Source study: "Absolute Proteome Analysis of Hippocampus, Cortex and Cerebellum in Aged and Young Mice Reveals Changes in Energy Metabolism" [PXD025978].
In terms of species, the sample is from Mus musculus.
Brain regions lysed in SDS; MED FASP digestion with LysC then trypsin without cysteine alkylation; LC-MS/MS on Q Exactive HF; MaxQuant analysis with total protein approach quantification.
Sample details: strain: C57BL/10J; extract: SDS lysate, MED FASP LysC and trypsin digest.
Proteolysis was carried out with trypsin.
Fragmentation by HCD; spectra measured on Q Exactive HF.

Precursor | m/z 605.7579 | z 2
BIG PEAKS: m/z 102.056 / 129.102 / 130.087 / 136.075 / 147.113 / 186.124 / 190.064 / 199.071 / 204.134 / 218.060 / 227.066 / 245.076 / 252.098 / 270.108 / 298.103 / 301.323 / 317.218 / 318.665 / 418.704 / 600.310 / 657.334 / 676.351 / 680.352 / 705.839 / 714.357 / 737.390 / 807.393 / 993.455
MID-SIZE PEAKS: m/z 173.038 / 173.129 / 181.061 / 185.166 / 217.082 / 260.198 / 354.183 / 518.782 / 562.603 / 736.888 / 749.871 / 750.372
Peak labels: y1 +K at 147.113; y6 at 676.351; y7 +M at 807.393; y9 +GE at 993.455; b2 +NC at 218.060; y1-H2O at 129.102; y1-NH3 at 130.087; a2 at 190.064; imm(E) at 102.056
Proposed sequence: NCGEMSEIEAK 0.90
Mods: none | Molecular formula: C47H79N13O20S2 | Monoisotopic mass: 1209.5006 Da | Share of listed intensity explained: 26% | Species: Mus musculus | Observed mass: 1209.501 Da